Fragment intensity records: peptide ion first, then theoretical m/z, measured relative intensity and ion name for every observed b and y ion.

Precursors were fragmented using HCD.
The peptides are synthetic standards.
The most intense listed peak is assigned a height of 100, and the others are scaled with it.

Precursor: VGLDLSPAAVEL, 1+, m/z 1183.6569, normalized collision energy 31
- (157.097,4) b2+
- (261.145,5) y2+
- (270.181,2) b3+
- (360.213,4) y3+
- (385.208,30) b4+
- (431.250,5) y4+
- (498.292,10) b5+
- (585.324,17) b6+
- (599.340,100) y6+
- (682.377,3) b7+
- (686.372,11) y7+
- (753.414,11) b8+
- (824.451,24) b9+
- (923.520,11) b10+
- (1052.562,4) b11+

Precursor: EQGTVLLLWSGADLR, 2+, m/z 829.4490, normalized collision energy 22
- (175.119,4) y1+
- (258.108,9) b2+
- (288.203,15) y2+
- (315.130,2) b3+
- (403.230,7) y3+
- (416.178,6) b4+
- (474.267,5) y4+
- (515.246,14) b5+
- (531.289,31) y5+
- (618.321,58) y6+
- (628.330,16) b6+
- (700.898,2) y13++
- (741.414,21) b7+
- (764.928,2) y14++
- (804.400,100) y7+
- (854.498,24) b8+
- (917.484,85) y8+
- (1030.568,57) y9+
- (1040.578,12) b9+
- (1127.609,8) b10+
- (1143.652,63) y10+
- (1242.720,20) y11+
- (1255.668,3) b12+
- (1343.768,4) y12+
- (1370.695,5) b13+
- (1400.790,16) y13+

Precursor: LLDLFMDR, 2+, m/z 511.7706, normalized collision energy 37
- (175.119,30) y1+
- (227.175,14) b2+
- (290.146,4) y2+
- (342.202,18) b3+
- (421.186,12) y3+
- (568.255,32) y4+
- (681.339,47) y5+
- (796.366,100) y6+
- (909.450,22) y7+

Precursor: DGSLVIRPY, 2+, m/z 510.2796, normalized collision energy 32
- (173.056,14) b2+
- (260.088,30) b3+
- (279.134,17) y2+
- (324.197,2) y5++
- (373.172,9) b4+
- (435.235,18) y3+
- (548.319,83) y4+
- (647.388,100) y5+
- (741.425,6) b7+
- (760.472,30) y6+
- (847.504,8) y7+

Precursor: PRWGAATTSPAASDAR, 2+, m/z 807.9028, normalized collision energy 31
- (175.119,8) y1+
- (246.156,100) y2+
- (254.161,14) b2+
- (639.336,1) b6+
- (685.328,1) b14++
- (687.342,4) y7+
- (759.376,1) y15++
- (774.374,4) y8+
- (875.422,4) y9+
- (928.464,5) b9+
- (976.469,6) y10+
- (1047.506,5) y11+
- (1096.553,4) b11+
- (1118.544,3) y12+
- (1167.591,1) b12+
- (1175.565,5) y13+
- (1254.623,1) b13+
- (1361.644,14) y14+
- (1369.650,63) b14+
- (1440.687,4) b15+

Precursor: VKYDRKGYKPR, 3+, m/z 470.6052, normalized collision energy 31
- (175.119,2) y1+
- (228.171,3) b2+
- (272.172,2) y2+
- (452.777,8) y7++
- (510.291,7) y8++
- (591.823,100) y9++
- (620.352,2) y5+
- (655.870,33) y10++

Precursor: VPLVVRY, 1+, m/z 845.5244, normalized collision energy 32
- (197.128,28) b2+
- (310.213,100) b3+
- (338.182,14) y2+
- (409.281,74) b4+
- (437.251,12) y3+
- (508.349,25) b5+
- (664.450,57) b6+
- (746.456,15) y6+

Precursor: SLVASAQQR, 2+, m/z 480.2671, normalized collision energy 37
- (175.119,16) y1+
- (201.123,88) b2+
- (300.192,13) b3+
- (303.178,6) y2+
- (431.236,9) y3+
- (502.273,15) y4+
- (589.305,62) y5+
- (660.342,100) y6+
- (759.411,53) y7+

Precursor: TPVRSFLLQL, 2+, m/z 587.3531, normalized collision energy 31
- (132.102,9) y1+
- (199.108,5) b2+
- (260.160,26) y2+
- (298.176,2) b3+
- (344.692,5) b6++
- (373.245,6) y3+
- (401.235,26) b7++
- (454.277,5) b4+
- (457.777,23) b8++
- (521.806,17) b9++
- (536.829,2) y9++
- (541.309,2) b5+
- (688.378,18) b6+
- (801.462,91) b7+
- (876.530,3) y7+
- (914.546,100) b8+
- (975.599,3) y8+
- (1042.604,13) b9+

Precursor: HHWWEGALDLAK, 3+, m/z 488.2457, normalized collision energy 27
- (147.113,11) y1+
- (218.150,11) y2+
- (231.106,4) b3++
- (275.125,40) b2+
- (280.176,6) y5++
- (315.695,3) y6++
- (324.146,49) b4++
- (331.234,17) y3+
- (344.205,2) y7++
- (388.667,31) b5++
- (417.178,22) b6++
- (446.261,26) y4+
- (452.696,9) b7++
- (461.204,30) b3+
- (559.345,34) y5+
- (566.752,10) b9++
- (630.382,15) y6+
- (647.284,38) b4+
- (687.404,100) y7+
- (776.326,7) b5+
- (816.446,37) y8+
- (833.348,7) b6+
- (904.385,8) b7+
- (1132.496,4) b9+

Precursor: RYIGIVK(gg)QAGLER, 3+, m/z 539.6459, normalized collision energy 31
- (175.119,12) y1+
- (304.162,6) y2+
- (320.172,4) b2+
- (417.246,8) y3+
- (433.256,8) b3+
- (458.254,25) y7++
- (472.787,8) b7++
- (474.267,63) y4+
- (490.277,26) b4+
- (507.788,16) y8++
- (536.817,3) b8++
- (545.304,93) y5+
- (572.335,3) b9++
- (603.361,76) b5+
- (673.363,100) y6+
- (702.430,83) b6+
- (915.501,28) y7+
- (944.568,7) b7+
- (1014.569,7) y8+

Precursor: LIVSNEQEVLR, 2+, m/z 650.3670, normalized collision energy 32
- (175.119,38) y1+
- (227.175,71) b2+
- (288.203,9) y2+
- (326.244,6) b3+
- (387.271,9) y3+
- (413.276,4) b4+
- (444.233,2) y7++
- (487.749,4) y8++
- (516.314,11) y4+
- (537.283,19) y9++
- (593.825,2) y10++
- (644.373,24) y5+
- (773.415,23) y6+
- (887.458,49) y7+
- (913.463,1) b8+
- (974.490,100) y8+
- (1073.559,98) y9+
- (1186.643,4) y10+

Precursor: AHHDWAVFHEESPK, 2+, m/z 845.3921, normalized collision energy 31
- (147.113,11) y1+
- (209.103,100) b2+
- (244.166,58) y2+
- (331.198,31) y3+
- (346.162,31) b3+
- (460.240,16) y4+
- (461.189,29) b4+
- (551.254,3) b9++
- (589.283,21) y5+
- (615.301,1) y10++
- (615.776,5) b10++
- (647.268,13) b5+
- (672.815,2) y11++
- (680.297,6) b11++
- (718.306,19) b6+
- (723.813,5) b12++
- (726.342,34) y6+
- (741.344,64) y12++
- (772.339,2) b13++
- (809.873,10) y13++
- (817.374,17) b7+
- (873.410,38) y7+
- (964.442,12) b8+
- (972.479,21) y8+
- (1043.516,28) y9+
- (1229.595,39) y10+
- (1344.622,40) y11+
- (1359.587,6) b11+
- (1446.619,2) b12+
- (1481.681,25) y12+

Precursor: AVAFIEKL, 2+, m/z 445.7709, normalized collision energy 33
- (132.102,5) y1+
- (171.113,100) b2+
- (242.150,23) b3+
- (260.197,77) y2+
- (325.200,4) y5++
- (389.239,44) y3+
- (502.324,37) y4+
- (649.392,30) y5+
- (720.429,63) y6+
- (819.497,3) y7+